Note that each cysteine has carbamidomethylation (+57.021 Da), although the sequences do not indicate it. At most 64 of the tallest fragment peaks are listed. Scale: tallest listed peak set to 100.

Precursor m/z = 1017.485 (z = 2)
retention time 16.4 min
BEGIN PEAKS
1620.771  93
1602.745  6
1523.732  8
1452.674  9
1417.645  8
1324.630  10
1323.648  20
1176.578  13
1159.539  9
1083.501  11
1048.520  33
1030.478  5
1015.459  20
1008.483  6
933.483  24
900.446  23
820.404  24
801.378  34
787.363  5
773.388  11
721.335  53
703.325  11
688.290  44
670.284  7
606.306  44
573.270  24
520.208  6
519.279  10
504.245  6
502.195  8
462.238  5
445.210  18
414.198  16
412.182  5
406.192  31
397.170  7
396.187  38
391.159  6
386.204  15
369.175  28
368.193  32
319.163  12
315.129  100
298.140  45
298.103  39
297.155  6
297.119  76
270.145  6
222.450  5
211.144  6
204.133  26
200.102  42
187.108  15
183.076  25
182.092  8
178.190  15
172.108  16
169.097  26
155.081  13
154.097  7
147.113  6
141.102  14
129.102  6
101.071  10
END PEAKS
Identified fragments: 101.071 is a1, 129.102 is y1-18, 141.102 is internal PA-28, 147.113 is y1, 169.097 is internal PA, 172.108 is a2, 182.092 is b2-18, 183.076 is b2-17, 187.108 is y2-17, 200.102 is b2, 204.133 is y2, 297.119 is b3-18, 298.103 is b3-17, 298.140 is internal PAE, 315.129 is b3, 319.163 is y3, 386.204 is a4, 391.159 is internal FQD, 396.187 is b4-18, 397.170 is b4-17, 406.192 is y4, 414.198 is b4, 445.210 is internal PAEF, 504.245 is internal FQDL, 519.279 is y5, 573.270 is internal PAEFQ, 606.306 is y6, 688.290 is internal PAEFQD, 703.325 is y7-18, 721.335 is y7, 820.404 is y8, 933.483 is y9, 1008.483 is precursor-18^2, 1048.520 is y10, 1159.539 is y11-17, 1176.578 is y11, 1323.648 is y12, 1452.674 is y13, 1523.732 is y14, 1602.745 is y15-18, 1620.771 is y15
Rank 1: QADVPAEFQDLVDSLSDGK (99%)
Explained intensity: 79%; Precursor neutral mass: 2032.955 Da

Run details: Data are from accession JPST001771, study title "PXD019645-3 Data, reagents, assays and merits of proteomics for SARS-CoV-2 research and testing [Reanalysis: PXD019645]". The study provides deep proteomes of cell line models used in SARS-CoV-2 research (Calu-3, Caco-2, ACE2-transfected A549, Vero E6) and follows proteome changes upon SARS-CoV-2 infection of Vero E6 cells. It also builds spectral libraries for DIA and PRM assays of viral proteins. Sample details: material: cells. Proteolytic enzyme: trypsin. Note that the instrument was Orbitrap Fusion Lumos.